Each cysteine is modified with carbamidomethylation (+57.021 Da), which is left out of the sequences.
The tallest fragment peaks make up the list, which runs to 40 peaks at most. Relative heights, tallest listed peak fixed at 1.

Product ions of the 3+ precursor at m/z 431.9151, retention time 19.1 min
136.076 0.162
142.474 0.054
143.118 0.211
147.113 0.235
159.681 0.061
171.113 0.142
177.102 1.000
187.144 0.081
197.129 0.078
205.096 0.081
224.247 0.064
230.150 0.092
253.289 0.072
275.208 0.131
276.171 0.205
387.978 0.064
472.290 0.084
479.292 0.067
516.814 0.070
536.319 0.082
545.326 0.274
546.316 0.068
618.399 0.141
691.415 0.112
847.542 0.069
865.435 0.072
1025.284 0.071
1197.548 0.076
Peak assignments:
| m/z | ion |
|---|---|
| 147.113 | y1 |
| 275.208 | y2 |
| 618.399 | y5 |
| 847.542 | y7 |
| 516.814 | y9²⁺ |
| 545.326 | y10²⁺ |
| 205.096 | b2 |
| 536.319 | y10-H2O²⁺ |
| 177.102 | a2 |
| 197.129 | internal PV |
| 230.150 | internal TK |
| 276.171 | internal FK |
| 472.290 | internal KPVF |
First choice: GFGGQTKPVFKK
Estimated confidence: very high
Elemental formula: C61H96N16O15 | Matched intensity: 65% | Cleavages seen: 6 of 11 | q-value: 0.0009 | Neutral mass: 1292.723 Da | Order taken from the database: G1-F2, G4-Q5, T6-K7, P8-F10

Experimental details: Experimental condition: organism: Plasmodium falciparum. The protein sample was treated with trypsin for digestion. MS/MS fragmentation: HCD.